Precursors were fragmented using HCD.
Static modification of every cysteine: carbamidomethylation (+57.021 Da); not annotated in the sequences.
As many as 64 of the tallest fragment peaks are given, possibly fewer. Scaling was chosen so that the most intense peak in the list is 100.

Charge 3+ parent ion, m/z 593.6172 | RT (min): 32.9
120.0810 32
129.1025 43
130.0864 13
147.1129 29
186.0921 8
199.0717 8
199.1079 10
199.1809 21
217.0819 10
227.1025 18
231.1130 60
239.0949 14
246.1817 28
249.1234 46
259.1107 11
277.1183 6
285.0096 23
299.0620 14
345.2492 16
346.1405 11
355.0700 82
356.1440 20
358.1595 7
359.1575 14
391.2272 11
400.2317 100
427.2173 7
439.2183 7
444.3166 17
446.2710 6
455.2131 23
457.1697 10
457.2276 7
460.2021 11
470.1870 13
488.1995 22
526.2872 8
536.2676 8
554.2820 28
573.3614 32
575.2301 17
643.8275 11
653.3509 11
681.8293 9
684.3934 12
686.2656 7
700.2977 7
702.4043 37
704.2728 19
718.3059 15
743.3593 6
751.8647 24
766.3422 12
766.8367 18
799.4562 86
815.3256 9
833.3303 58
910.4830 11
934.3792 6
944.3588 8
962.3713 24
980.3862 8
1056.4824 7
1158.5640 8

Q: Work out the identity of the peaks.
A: 147.1129 (y1); 246.1817 (y2); 345.2492 (y3); 444.3166 (y4); 573.3614 (y5); 702.4043 (y6); 799.4562 (y7); 400.2317 (y7++); 643.8275 (y11++); 751.8647 (y13++); 277.1183 (b2); 980.3862 (b8); 129.1025 (y1-H2O); 130.0864 (y1-NH3); 684.3934 (y6-H2O); 391.2272 (y7-H2O++); 910.4830 (y8-H2O); 259.1107 (b2-H2O); 346.1405 (b3-H2O); 718.3059 (b6-H2O); 833.3303 (b7-H2O); 962.3713 (b8-H2O); 249.1234 (a2); 199.0717 (int(SE-H2O)); 199.1079 (int(EP-CO)); 217.0819 (int(SE)); 227.1025 (int(EP)); 356.1440 (int(EPE)); 358.1595 (int(EEV)); 359.1575 (int(KDD)); 455.2131 (int(PEEV)); 457.2276 (int(EEVV)); 460.2021 (int(SEKD)); 488.1995 (int(EKDD)); 554.2820 (int(PEEVV)); 653.3509 (int(PEEVVV)); 120.0810 (imm F)

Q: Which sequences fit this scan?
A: EFSEKDDEPEEVVVK
Confidence in the match: near certain, 99%

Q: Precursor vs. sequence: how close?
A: Calc. m/z 593.6159, error +2.2 ppm.

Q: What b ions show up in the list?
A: b2 and b8.

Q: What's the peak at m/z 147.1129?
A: What appears at m/z 147.1129 is y1, namely the last residue (K), charge 1+.